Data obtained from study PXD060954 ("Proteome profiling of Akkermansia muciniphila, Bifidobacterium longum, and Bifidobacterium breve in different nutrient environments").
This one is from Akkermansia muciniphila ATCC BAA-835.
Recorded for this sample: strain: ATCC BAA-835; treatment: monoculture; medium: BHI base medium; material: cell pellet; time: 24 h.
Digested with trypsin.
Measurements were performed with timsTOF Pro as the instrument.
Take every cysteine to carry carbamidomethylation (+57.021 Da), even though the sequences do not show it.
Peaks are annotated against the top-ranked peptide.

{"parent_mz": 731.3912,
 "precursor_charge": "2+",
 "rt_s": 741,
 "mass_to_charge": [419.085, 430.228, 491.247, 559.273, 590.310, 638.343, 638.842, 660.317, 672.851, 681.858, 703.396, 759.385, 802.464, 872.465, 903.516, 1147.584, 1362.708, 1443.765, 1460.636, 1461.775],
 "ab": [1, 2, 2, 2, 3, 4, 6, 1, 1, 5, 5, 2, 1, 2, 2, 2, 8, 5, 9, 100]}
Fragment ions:
  430.228 y4
  559.273 y5
  903.516 b8
  1147.584 b10
  1461.775 parent
Best hit: YAAEIRKAEDPAK
Match confidence: 90%
Other candidates: none
Intensity explained: 66% | Bonds covered: 3 of 12 | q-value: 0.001 | Protein's organism: Akkermansia muciniphila